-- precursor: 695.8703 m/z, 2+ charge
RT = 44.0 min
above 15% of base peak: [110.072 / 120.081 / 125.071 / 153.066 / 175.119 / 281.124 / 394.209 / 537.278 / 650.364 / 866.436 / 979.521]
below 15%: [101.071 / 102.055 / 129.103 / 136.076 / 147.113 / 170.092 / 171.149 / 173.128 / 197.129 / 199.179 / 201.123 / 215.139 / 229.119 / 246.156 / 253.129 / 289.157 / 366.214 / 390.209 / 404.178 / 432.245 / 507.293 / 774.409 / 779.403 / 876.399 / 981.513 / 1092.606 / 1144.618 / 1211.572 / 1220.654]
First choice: (ac)-AGQLLSELFTNR
Chance of being right: 0.75
Not ruled out: (ac)-AGQLISELFTNR - 0.20
Assigned peaks, taking the likeliest candidate:
- 101.071: imm Q
- 102.055: imm E
- 120.081: imm F
- 153.066: b2-H2O
- 173.128: int(LS-CO)
- 175.119: y1
- 201.123: int(LS)
- 281.124: b3-H2O
- 390.209: y3
- 394.209: b4-H2O
- 507.293: b5-H2O
- 537.278: y4
- 650.364: y5
- 779.403: y6
- 866.436: y7
- 979.521: y8
- 1092.606: y9
- 1220.654: y10

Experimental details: This one is from Homo sapiens. Recorded for this sample: run type: fraction series; strain: MHCC97H; material: cells; health: hepatocellular carcinoma; method: Q Exactive, data-dependent LC-MS/MS. These are HCD spectra.